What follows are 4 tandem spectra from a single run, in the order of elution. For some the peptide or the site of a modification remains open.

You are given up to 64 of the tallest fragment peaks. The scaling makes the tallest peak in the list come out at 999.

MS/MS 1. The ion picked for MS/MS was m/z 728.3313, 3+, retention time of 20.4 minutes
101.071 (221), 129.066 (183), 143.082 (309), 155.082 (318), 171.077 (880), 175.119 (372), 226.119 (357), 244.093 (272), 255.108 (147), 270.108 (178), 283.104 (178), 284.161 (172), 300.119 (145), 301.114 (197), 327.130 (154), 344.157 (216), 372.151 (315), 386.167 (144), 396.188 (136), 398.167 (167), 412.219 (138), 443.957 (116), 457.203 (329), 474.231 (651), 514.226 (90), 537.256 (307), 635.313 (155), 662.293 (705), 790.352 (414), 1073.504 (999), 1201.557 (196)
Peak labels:
1073.50	y10
171.08	int. P[Oxidation]G
662.29	y6
474.23	y4
790.35	y7
175.12	y1
226.12	int. GAP
457.20	y4-NH3
155.08	int. PG
372.15	b5
143.08	int. P[Oxidation]G-CO
537.26	y10++
244.09	b3
101.07	immonium Q
344.16	y3-NH3
301.11	b4
1201.56	y12
129.07	int. AG
283.10	b4-H2O
284.16	int. P[Oxidation]GL
300.12	int. P[Oxidation]GE
386.17	int. P[Oxidation]GSQ
412.22	int. P[Oxidation]GLQ
396.19	int. PGAP[Oxidation]G
514.23	int. P[Oxidation]GSQGA
Suggested sequence: GDAGAPGAP[Oxidation]GSQGAP[Oxidation]GLQGMP[Oxidation]GER
Certainty: 20%
Not ruled out: GDAGAP[Oxidation]GAPGSQGAP[Oxidation]GLQGMP[Oxidation]GER, probability 20%

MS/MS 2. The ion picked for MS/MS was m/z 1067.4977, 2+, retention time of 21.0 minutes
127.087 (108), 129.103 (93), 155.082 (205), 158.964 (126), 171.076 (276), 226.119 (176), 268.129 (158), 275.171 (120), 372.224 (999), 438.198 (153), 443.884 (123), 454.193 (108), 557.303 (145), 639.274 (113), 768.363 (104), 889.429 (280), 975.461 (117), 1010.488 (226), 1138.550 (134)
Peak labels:
372.22	y4
889.43	y20++
171.08	int. P[Oxidation]G
1010.49	y11
155.08	int. GP
226.12	int. QP
268.13	int. P[Oxidation]GP
438.20	int. P[Oxidation]GPP[Oxidation]G
557.30	y6
1138.55	y13
275.17	y3
454.19	b5
127.09	int. GP-CO
129.10	y1-H2O
Suggested sequence: GEP[Oxidation]GPP[Oxidation]GPAGFAGPP[Oxidation]GADGQPGAK
Certainty: 35%
Not ruled out: none close

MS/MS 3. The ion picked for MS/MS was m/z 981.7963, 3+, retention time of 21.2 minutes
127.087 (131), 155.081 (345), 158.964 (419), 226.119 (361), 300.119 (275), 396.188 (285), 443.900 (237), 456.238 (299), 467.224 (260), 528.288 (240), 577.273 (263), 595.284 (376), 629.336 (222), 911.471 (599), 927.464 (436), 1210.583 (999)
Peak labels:
1210.58	y13
911.47	y10
595.28	b8
226.12	int. PQ
155.08	b2
456.24	y10++
396.19	b5
300.12	int. GEP[Oxidation]
577.27	b8-H2O
467.22	b6
528.29	y6
629.34	y7
127.09	a2
Suggested sequence: GPP[Oxidation]GAAGAP[Oxidation]GPQGFQGPAGEP[Oxidation]GEPGQTGPAGAR
Certainty: 30%
Not ruled out: none close

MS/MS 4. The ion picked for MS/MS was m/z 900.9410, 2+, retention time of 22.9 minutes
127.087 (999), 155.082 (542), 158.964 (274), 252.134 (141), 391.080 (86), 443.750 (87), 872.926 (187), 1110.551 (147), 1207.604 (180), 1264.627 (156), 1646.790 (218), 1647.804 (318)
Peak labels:
127.09	a2
155.08	b2
1647.80	y18 M+1
1646.79	y18
1207.60	y13
1264.63	y14
1110.55	y12
252.13	b3
Suggested sequence: GPPGPMGPPGLAGPP[Oxidation]GESGR
Certainty: 10%
Not ruled out: GPPGPMGPP[Oxidation]GLAGPPGESGR, probability 10%; GPPGPMGPP[Oxidation]GIAGPPGESGR, probability 10%

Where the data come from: Organism of origin: Homo sapiens. Human Achilles (energy storing) and anterior tibialis (positional) tendons from middle-aged and old donors were compared. Interfascicular matrix and fascicle regions were laser-captured separately for proteomics to test whether Achilles IFM is specialised and changes with ageing. Proteins were digested with trypsin. Data were collected on Q Exactive.